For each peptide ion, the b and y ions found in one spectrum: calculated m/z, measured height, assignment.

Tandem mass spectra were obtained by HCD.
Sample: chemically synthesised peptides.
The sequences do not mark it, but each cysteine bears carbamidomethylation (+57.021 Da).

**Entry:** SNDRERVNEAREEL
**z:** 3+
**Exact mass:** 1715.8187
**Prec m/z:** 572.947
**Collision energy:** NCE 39
| mass/charge | Intensity | Annotation |
| ----- | ----- | ----- |
| 132.10 | 63 | y1 |
| 202.08 | 37 | b2 |
| 317.11 | 6 | b3 |
| 379.68 | 54 | b6^2 |
| 429.21 | 9 | b7^2 |
| 473.21 | 20 | b4 |
| 486.24 | 63 | b8^2 |
| 546.29 | 19 | y4 |
| 550.76 | 86 | b9^2 |
| 558.29 | 45 | y9^2 |
| 586.28 | 51 | b10^2 |
| 602.25 | 24 | b5 |
| 617.33 | 100 | y5 |
| 622.82 | 45 | y10^2 |
| 664.33 | 4 | b11^2 |
| 728.85 | 10 | b12^2 |
| 746.37 | 49 | y6 |
| 860.41 | 63 | y7 |
| 959.48 | 27 | y8 |

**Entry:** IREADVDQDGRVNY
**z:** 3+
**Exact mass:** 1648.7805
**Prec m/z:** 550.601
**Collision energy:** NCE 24
| mass/charge | Intensity | Annotation |
| ----- | ----- | ----- |
| 182.08 | 44 | y1 |
| 270.19 | 7 | b2 |
| 293.15 | 10 | b5^2 |
| 296.12 | 13 | y2 |
| 342.69 | 10 | b6^2 |
| 362.17 | 2 | y6^2 |
| 395.19 | 4 | y3 |
| 399.24 | 2 | b3 |
| 400.20 | 59 | b7^2 |
| 426.20 | 23 | y7^2 |
| 464.23 | 15 | b8^2 |
| 470.27 | 9 | b4 |
| 483.72 | 8 | y8^2 |
| 521.74 | 13 | b9^2 |
| 533.25 | 3 | y9^2 |
| 585.30 | 100 | b5 |
| 608.32 | 63 | y5 |
| 628.30 | 25 | b11^2 |
| 677.84 | 30 | b12^2 |
| 684.37 | 79 | b6 |
| 723.34 | 94 | y6 |
| 734.86 | 93 | b13^2 |
| 799.39 | 59 | b7 |
| 851.40 | 27 | y7 |
| 927.45 | 3 | b8 |
| 966.43 | 9 | y8 |
| 1042.48 | 1 | b9 |

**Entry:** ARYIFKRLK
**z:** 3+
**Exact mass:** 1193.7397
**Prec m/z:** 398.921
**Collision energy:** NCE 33
| mass/charge | Intensity | Annotation |
| ----- | ----- | ----- |
| 147.11 | 11 | y1 |
| 196.11 | 1 | b3^2 |
| 208.65 | 1 | y3^2 |
| 228.15 | 73 | b2 |
| 252.65 | 1 | b4^2 |
| 260.20 | 6 | y2 |
| 272.70 | 3 | y4^2 |
| 346.23 | 11 | y5^2 |
| 391.21 | 100 | b3 |
| 402.78 | 2 | y6^2 |
| 416.30 | 62 | y3 |
| 468.28 | 27 | b7^2 |
| 484.31 | 4 | y7^2 |
| 504.29 | 72 | b4 |
| 524.82 | 3 | b8^2 |
| 544.39 | 70 | y4 |
| 562.36 | 2 | y8^2 |
| 651.36 | 10 | b5 |
| 691.46 | 46 | y5 |
| 779.46 | 6 | b6 |
| 804.55 | 2 | y6 |
| 967.61 | 1 | y7 |

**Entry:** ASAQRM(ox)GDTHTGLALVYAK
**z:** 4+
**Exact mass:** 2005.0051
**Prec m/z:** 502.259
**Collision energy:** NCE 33
| mass/charge | Intensity | Annotation |
| ----- | ----- | ----- |
| 147.11 | 85 | y1 |
| 159.08 | 46 | b2 |
| 218.15 | 80 | y2 |
| 240.64 | 2 | y4^2 |
| 381.21 | 100 | y3 |
| 430.23 | 2 | y12^3 |
| 480.28 | 64 | y4 |
| 536.24 | 19 | b10^2 |
| 536.81 | 10 | y10^2 |
| 586.76 | 3 | b11^2 |
| 587.33 | 25 | y11^2 |
| 592.97 | 8 | y16^3 |
| 615.27 | 24 | b12^2 |
| 616.65 | 26 | y17^3 |
| 645.66 | 38 | y18^3 |
| 664.40 | 31 | y6 |
| 671.81 | 81 | b13^2 |
| 707.33 | 37 | b14^2 |
| 763.87 | 10 | b15^2 |
| 777.49 | 11 | y7 |
| 833.36 | 9 | b8 |
| 834.51 | 53 | y8 |
| 935.56 | 58 | y9 |

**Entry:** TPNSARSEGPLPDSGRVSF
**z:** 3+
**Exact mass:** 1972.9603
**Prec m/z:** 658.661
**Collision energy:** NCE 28
| mass/charge | Intensity | Annotation |
| ----- | ----- | ----- |
| 166.09 | 25 | y1 |
| 199.11 | 7 | b2 |
| 253.12 | 7 | y2 |
| 400.18 | 6 | b4 |
| 432.71 | 100 | y8^2 |
| 450.71 | 11 | b9^2 |
| 499.24 | 25 | b10^2 |
| 555.78 | 26 | b11^2 |
| 565.31 | 7 | y5 |
| 566.29 | 5 | y11^2 |
| 604.31 | 5 | b12^2 |
| 652.34 | 31 | y6 |
| 767.37 | 18 | y7 |
| 831.42 | 11 | y16^2 |
| 864.42 | 79 | y8 |
| 888.44 | 19 | y17^2 |
| 900.42 | 20 | b9 |
| 1110.55 | 25 | b11 |

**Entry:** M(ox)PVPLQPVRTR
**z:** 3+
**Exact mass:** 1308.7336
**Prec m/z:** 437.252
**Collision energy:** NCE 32
| mass/charge | Intensity | Annotation |
| ----- | ----- | ----- |
| 175.12 | 7 | y1 |
| 245.10 | 6 | b2 |
| 276.17 | 1 | y2 |
| 314.70 | 3 | y5^2 |
| 344.16 | 7 | b3 |
| 378.73 | 7 | y6^2 |
| 435.27 | 6 | y7^2 |
| 483.80 | 100 | y8^2 |
| 531.34 | 1 | y4 |
| 533.33 | 14 | y9^2 |
| 554.30 | 1 | b5 |
| 581.86 | 17 | y10^2 |
| 628.39 | 8 | y5 |
| 756.45 | 2 | y6 |
| 869.53 | 1 | y7 |
| 966.58 | 1 | y8 |

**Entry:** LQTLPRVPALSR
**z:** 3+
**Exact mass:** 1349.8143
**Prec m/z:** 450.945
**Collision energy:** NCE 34
| mass/charge | Intensity | Annotation |
| ----- | ----- | ----- |
| 175.12 | 23 | y1 |
| 242.15 | 9 | b2 |
| 272.17 | 4 | y5^2 |
| 355.22 | 3 | b6^2 |
| 448.28 | 22 | y8^2 |
| 504.82 | 8 | y9^2 |
| 543.32 | 8 | y5 |
| 555.34 | 100 | y10^2 |
| 619.37 | 37 | y11^2 |

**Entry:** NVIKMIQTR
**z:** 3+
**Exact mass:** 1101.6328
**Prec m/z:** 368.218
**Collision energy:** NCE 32
| mass/charge | Intensity | Annotation |
| ----- | ----- | ----- |
| 175.12 | 100 | y1 |
| 276.17 | 20 | y2 |
| 388.73 | 17 | y6^2 |
| 404.23 | 34 | y3 |
| 517.31 | 32 | y4 |
| 648.35 | 78 | y5 |
| 776.44 | 18 | y6 |

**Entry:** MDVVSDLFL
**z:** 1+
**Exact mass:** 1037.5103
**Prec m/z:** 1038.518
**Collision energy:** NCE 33
| mass/charge | Intensity | Annotation |
| ----- | ----- | ----- |
| 132.10 | 1 | y1 |
| 247.07 | 62 | b2 |
| 279.17 | 10 | y2 |
| 346.14 | 100 | b3 |
| 445.21 | 22 | b4 |
| 532.24 | 4 | b5 |
| 647.27 | 13 | b6 |
| 760.35 | 3 | b7 |